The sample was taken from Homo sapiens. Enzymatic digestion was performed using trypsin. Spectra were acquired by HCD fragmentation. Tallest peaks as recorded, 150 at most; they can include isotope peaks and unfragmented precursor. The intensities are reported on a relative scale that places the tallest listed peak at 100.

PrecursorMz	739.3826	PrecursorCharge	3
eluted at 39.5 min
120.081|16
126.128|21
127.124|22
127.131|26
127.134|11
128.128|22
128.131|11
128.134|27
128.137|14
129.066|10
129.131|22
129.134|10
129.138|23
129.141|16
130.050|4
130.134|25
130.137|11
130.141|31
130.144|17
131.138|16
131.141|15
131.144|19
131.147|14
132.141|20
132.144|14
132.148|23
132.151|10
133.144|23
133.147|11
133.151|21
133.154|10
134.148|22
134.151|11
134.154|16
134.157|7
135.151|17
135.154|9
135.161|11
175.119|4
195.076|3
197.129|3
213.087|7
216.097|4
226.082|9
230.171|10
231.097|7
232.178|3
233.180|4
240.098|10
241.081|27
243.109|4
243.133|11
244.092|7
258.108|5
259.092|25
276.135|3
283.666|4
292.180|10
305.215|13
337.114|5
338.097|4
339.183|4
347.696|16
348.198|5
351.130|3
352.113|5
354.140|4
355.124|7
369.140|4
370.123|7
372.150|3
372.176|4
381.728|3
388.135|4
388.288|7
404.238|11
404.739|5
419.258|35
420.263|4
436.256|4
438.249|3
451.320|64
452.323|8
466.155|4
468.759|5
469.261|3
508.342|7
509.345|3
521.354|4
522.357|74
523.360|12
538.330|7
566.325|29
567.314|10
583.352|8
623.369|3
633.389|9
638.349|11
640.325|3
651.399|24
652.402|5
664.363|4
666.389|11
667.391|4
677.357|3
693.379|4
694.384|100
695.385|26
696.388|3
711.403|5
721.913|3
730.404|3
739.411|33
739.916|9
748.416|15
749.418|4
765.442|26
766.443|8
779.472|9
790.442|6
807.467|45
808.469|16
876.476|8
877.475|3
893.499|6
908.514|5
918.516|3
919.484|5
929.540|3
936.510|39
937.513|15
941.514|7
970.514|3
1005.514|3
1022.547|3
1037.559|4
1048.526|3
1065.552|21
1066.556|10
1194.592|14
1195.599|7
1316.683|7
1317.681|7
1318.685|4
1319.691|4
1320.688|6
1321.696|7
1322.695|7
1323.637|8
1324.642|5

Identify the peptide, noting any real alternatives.
[TMTpro]-NFQLEEEEQNEAK[TMTpro]
Confidence: 0.99

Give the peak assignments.
120.081 (immonium F) | 126.128 (reporter) | 127.124 (reporter) | 127.131 (reporter) | 127.134 (reporter) | 128.128 (reporter) | 128.131 (reporter) | 128.134 (reporter) | 128.137 (reporter) | 129.131 (reporter) | 129.134 (reporter) | 129.138 (reporter) | 129.141 (reporter) | 130.134 (reporter) | 130.137 (reporter) | 130.141 (reporter) | 130.144 (reporter) | 131.138 (reporter) | 131.141 (reporter) | 131.144 (reporter) | 131.147 (reporter) | 132.141 (reporter) | 132.144 (reporter) | 132.148 (reporter) | 132.151 (reporter) | 133.144 (reporter) | 133.147 (reporter) | 133.151 (reporter) | 133.154 (reporter) | 134.148 (reporter) | 134.151 (reporter) | 134.154 (reporter) | 134.157 (reporter) | 135.151 (reporter) | 135.154 (reporter) | 135.161 (reporter) | 216.097 (int NE-CO) | 226.082 (int NE-H2O) | 231.097 (int EE-CO) | 240.098 (int EQ-H2O) | 241.081 (int EE-H2O) | 243.109 (int QN) | 243.133 (int LE) | 244.092 (int NE) | 258.108 (int EQ) | 259.092 (int EE) | 276.135 (int FQ) | 305.215 (intact tag) | 354.140 (int EQN-H2O) | 370.123 (int EEE-H2O) | 372.150 (int EQN) | 372.176 (int LEE) | 388.135 (int EEE) | 419.258 (b1) | 420.263 (b1 iso1) | 438.249 (y5-H2O++) | 451.320 (y1) | 452.323 (y1 iso1) | 522.357 (y2) | 523.360 (y2 iso1) | 538.330 (a2) | 566.325 (b2) | 633.389 (y3-H2O) | 651.399 (y3) | 652.402 (y3 iso1) | 666.389 (a3) | 667.391 (a3 iso1) | 677.357 (b3-NH3) | 694.384 (b3) | 695.385 (b3 iso1) | 696.388 (b3 iso2) | 748.416 (y4-NH3) | 749.418 (y4-NH3 iso1) | 765.442 (y4) | 766.443 (y4 iso1) | 779.472 (a4) | 790.442 (b4-NH3) | 807.467 (b4) | 808.469 (b4 iso1) | 876.476 (y5-NH3) | 877.475 (y5-NH3 iso1) | 893.499 (y5) | 908.514 (a5) | 919.484 (b5-NH3) | 936.510 (b5) | 937.513 (b5 iso1) | 1005.514 (y6-NH3) | 1022.547 (y6) | 1037.559 (a6) | 1048.526 (b6-NH3) | 1065.552 (b6) | 1066.556 (b6 iso1) | 1194.592 (b7) | 1195.599 (b7 iso1) | 1323.637 (b8) | 1324.642 (b8 iso1)

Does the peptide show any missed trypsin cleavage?
None present.

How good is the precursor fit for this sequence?
Calculated m/z: 739.3824; error: +0.3 ppm.

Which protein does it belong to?
NEDD8 ultimate buster 1 (NUB1, Q9Y5A7), residues 168 to 180.